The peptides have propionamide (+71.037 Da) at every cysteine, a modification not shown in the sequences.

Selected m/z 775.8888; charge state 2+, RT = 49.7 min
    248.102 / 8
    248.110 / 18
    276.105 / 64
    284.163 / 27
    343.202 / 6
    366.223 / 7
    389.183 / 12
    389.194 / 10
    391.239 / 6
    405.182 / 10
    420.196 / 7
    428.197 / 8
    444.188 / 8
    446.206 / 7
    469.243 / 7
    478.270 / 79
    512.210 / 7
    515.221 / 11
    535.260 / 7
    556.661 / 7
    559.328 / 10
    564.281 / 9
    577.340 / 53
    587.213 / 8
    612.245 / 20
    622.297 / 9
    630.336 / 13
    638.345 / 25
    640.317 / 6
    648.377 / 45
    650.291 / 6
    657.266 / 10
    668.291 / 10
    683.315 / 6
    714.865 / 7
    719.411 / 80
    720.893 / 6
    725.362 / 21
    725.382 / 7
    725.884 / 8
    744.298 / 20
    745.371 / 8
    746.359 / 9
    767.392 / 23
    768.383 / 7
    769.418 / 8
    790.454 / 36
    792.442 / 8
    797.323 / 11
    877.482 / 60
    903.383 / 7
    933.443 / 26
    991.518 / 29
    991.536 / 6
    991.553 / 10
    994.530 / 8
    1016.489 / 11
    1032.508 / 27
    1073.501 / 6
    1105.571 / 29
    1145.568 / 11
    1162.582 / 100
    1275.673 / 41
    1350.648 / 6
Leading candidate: TCIGNNSAAAVSMLK
ID confidence: almost certain
Could also be: nothing close
Explained intensity: 66%
Bond coverage: 12 of 14
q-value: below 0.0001
Protein: Proteasome subunit alpha type-4 (PSMA4, P25789)
Termini: one end was not made by the enzyme
Order taken from the database: M13-K15
Peaks accounted for: a2 (248.11); b2 (276.11); b3 (389.18); y3 (391.24); b4-H2O (428.20); b4 (446.21); y4 (478.27); y5-H2O (559.33); y5 (577.34); y13(2+) (638.35); y6 (648.38); b6-NH3 (657.27); y7 (719.41); y14(2+) (725.36); b7-NH3 (744.30); y8 (790.45); y9 (877.48); b9 (903.38); y10 (991.52); b11 (1073.50); y11 (1105.57); y12-NH3 (1145.57); y12 (1162.58); y13 (1275.67)

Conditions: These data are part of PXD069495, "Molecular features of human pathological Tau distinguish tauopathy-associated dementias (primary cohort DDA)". Derived from Homo sapiens. Sample conditions: material: cerebral cortex; clinical group: chronic traumatic encephalopathy; extract: sarkosyl-insoluble fraction. Peptides were produced with trypsin as the protease. MS used: timsTOF Pro.